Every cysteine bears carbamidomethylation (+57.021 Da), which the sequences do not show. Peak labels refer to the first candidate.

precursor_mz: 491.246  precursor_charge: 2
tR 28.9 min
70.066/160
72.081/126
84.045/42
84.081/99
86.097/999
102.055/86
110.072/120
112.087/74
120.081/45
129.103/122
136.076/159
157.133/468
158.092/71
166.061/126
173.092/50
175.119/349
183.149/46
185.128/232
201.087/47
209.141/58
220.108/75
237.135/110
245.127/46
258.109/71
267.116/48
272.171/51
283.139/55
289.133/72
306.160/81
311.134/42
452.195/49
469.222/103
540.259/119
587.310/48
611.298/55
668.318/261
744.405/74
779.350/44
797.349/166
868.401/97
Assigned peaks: 84.045 imm E-H2O, 86.097 imm L/I, 102.055 imm E, 112.087 imm R-NH3, 136.076 imm Y, 157.133 a2+, 158.092 y1-NH3+, 173.092 int. AE-CO, 175.119 y1+, 185.128 b2+, 201.087 int. AE, 258.109 int. AEG, 289.133 y2-NH3+, 306.160 y2+, 452.195 y3-NH3+, 469.222 y3+, 540.259 y4+, 611.298 y5+, 668.318 y6+, 779.350 y7-H2O+, 868.401 y8+
Proposed peptide: LAEGAAYMR
Confidence in the match: very strong
Alternatives: -
PTMs: none; Formula: C42H68N12O13S; Intensity explained: 69%; Bond coverage: 8 of 8; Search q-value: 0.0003; Measured neutral mass: 980.477 Da

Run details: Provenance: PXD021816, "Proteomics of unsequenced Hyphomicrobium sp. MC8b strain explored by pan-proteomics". The sample was sourced from Hyphomicrobium sp. MC8b. Sample conditions: strain: MC8b; material: cells; medium: mineral minimal medium; time: exponential phase; genome: PRJEB40967. Protease used: trypsin. The spectra were recorded on Q Exactive HF.